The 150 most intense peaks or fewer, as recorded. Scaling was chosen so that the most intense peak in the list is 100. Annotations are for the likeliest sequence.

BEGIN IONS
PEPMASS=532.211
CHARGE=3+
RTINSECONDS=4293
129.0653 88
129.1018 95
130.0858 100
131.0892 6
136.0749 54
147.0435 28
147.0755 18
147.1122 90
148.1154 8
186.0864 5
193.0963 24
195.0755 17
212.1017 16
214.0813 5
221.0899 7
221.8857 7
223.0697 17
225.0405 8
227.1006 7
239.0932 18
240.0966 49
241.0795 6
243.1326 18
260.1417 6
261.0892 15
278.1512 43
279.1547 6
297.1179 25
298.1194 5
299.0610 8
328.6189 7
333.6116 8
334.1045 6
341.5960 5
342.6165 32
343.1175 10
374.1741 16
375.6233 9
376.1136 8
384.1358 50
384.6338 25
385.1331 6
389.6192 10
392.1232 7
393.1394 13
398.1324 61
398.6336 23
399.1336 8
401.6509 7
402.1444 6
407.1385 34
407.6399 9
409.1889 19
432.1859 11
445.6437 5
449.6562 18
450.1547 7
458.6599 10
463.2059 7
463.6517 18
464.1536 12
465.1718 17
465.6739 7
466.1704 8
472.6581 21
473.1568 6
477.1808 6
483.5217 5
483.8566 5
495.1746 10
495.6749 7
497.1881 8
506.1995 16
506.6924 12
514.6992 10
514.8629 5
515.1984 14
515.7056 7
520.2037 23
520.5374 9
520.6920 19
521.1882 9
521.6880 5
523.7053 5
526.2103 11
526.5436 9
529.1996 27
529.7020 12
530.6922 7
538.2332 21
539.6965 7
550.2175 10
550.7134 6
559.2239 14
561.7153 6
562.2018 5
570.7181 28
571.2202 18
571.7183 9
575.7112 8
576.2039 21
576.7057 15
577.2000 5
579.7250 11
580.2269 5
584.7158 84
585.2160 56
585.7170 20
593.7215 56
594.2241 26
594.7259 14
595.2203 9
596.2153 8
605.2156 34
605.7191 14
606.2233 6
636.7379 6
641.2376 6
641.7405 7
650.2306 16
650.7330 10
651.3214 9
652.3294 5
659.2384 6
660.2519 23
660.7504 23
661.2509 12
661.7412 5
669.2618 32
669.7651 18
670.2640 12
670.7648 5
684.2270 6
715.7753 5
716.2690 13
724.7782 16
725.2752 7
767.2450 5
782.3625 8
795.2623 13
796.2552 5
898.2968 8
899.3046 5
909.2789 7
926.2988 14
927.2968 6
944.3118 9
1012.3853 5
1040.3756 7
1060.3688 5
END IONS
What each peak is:
147.1122	y1 +K
278.1512	y2 +M
409.1889	y3 +M
538.2332	y4 +E
651.3214	y5 +I
782.3625	y6 +M
523.7053	y8++ +PE[Cation:Ca]
559.2239	y9++ +A
669.2618	y11++ +GY
944.3118	b8
129.1018	y1-H2O
130.0858	y1-NH3
260.1417	y2-H2O
514.6992	y8-H2O++
515.1984	y8-NH3++
550.2175	y9-H2O++
660.2519	y11-H2O++
724.7782	y12-NH3++
240.0966	b2-H2O
241.0795	b2-NH3
297.1179	b3-H2O
795.2623	b7-H2O
796.2552	b7-NH3
926.2988	b8-H2O
1040.3756	b9-NH3
526.2103	prec-H2O+++
374.1741	internal MIE
136.0749	imm Y
131.0892	y1-NH3 isotope
148.1154	y1 isotope
279.1547	y2 isotope
298.1194	b3-H2O isotope
526.5436	prec-H2O+++ isotope
652.3294	y5 isotope
660.7504	y11-H2O++ isotope
661.2509	y11-H2O++ 2nd isotope
669.7651	y11++ isotope
670.2640	y11++ 2nd isotope
670.7648	y11++ 3rd isotope
725.2752	y12-NH3++ isotope
927.2968	b8-H2O isotope
ID: EQGYAPEMIEMMK with a calcium ion in place of two protons (+37.947 Da) (unlocalised) (90%)
Observed mass: 1593.611 Da

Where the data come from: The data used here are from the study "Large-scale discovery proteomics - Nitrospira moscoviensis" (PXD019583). The biological source of the sample is Nitrospira moscoviensis. Conditions of this sample: run type: fraction series; strain: M-1; genome: NZ_CP011801.1; material: cells; medium: NOB mineral salts medium with nitrite; setting: membrane bioreactor, steady state; extract: soluble protein fraction, high pH reversed-phase fractionated; fraction: high pH fraction 3. Proteins were proteolysed with trypsin. Data were collected on Q Exactive.